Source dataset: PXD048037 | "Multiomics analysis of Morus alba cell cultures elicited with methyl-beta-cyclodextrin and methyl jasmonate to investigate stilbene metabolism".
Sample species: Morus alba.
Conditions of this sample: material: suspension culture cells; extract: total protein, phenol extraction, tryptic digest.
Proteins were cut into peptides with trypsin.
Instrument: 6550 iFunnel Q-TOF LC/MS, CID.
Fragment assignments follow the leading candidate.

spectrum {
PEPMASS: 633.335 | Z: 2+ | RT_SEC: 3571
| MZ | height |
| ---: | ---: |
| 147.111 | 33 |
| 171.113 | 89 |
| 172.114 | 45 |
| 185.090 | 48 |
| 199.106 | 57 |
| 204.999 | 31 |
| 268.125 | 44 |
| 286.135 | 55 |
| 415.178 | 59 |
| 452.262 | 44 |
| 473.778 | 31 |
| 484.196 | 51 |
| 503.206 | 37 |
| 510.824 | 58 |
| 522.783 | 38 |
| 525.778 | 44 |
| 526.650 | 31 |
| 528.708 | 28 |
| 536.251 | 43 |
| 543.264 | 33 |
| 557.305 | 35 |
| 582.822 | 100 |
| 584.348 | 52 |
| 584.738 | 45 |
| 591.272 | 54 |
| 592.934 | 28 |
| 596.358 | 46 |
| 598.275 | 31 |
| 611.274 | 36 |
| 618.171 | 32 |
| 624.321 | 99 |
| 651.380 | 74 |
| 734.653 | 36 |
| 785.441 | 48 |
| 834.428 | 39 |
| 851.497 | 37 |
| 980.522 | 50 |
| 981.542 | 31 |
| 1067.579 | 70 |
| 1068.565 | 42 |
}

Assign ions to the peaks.
* 651.380 = y5+
* 851.497 = y7+
* 980.522 = y8+
* 1067.579 = y9+
* 582.822 = y10++
* 199.106 = b2+
* 286.135 = b3+
* 415.178 = b4+
* 525.778 = y9-NH3++
* 268.125 = b3-H2O+
* 484.196 = b5-H2O+
* 171.113 = a2+
* 624.321 = precursor-H2O++

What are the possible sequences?
TPSESISILYR
Match confidence: very likely

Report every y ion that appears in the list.
y5, y7, y8, y9 and y10.